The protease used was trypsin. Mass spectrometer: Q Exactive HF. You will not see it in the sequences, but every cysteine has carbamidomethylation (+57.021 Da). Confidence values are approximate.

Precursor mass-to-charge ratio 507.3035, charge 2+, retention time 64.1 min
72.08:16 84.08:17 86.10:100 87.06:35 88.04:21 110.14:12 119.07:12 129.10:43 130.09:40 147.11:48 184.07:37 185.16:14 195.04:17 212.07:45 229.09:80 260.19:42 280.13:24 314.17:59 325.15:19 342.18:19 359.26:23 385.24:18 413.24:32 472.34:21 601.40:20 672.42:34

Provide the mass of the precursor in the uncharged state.
1012.592 Da = 2 × (m/z − 1.00728).

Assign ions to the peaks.
147.11 [y1], 260.19 [y2], 359.26 [y3], 472.34 [y4], 672.42 [y6], 229.09 [b2], 342.18 [b3], 129.10 [y1-H2O], 130.09 [y1-NH3], 212.07 [b2-NH3], 325.15 [b3-NH3], 87.06 [a1], 314.17 [internal LAE], 413.24 [internal AELV], 72.08 [immonium V], 84.08 [immonium K-NH3], 86.10 [immonium L/I]

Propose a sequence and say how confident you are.
#1 NNLAELVIK (99%)

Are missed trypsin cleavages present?
None present.

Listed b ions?
b2 and b3.

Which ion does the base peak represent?
The peak at m/z 86.10 is the ion immonium L/I, which here means the immonium ion of leucine or isoleucine.